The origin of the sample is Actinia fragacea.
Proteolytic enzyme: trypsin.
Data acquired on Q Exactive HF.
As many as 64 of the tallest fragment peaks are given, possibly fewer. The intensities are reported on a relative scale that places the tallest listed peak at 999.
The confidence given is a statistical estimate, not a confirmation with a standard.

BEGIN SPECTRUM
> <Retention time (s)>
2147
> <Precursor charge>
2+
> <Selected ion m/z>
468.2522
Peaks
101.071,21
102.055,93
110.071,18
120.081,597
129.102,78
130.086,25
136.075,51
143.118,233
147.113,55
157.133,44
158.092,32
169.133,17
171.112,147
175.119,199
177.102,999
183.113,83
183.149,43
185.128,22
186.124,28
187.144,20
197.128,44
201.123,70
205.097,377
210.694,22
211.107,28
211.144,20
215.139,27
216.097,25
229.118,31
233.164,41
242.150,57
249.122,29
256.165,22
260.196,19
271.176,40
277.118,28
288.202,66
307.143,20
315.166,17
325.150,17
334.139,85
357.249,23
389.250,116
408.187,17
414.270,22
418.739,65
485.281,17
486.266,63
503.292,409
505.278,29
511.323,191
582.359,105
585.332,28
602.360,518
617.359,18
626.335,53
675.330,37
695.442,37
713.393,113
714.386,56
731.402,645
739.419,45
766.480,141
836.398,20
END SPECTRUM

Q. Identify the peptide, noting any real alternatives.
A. GFEVNTLR (very strong)

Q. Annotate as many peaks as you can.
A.
mz,ion
102.055,imm(E)
120.081,imm(F)
158.092,y1-NH3
175.119,y1
177.102,a2
187.144,internal TL-CO
197.128,internal TL-H2O
201.123,internal EV-CO
205.097,b2
211.107,internal EV-H2O
215.139,internal TL
216.097,internal NT
229.118,internal EV
249.122,internal FE-CO
271.176,y2-NH3
277.118,internal FE
288.202,y2
315.166,internal VNT
334.139,b3
389.250,y3
485.281,y4-H2O
486.266,y4-NH3
503.292,y4
585.332,y5-NH3
602.360,y5
713.393,y6-H2O
731.402,y6

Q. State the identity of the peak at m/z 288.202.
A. The peak at m/z 288.202 is assigned to y2, which represents the last 2 residues (LR), charge 1+.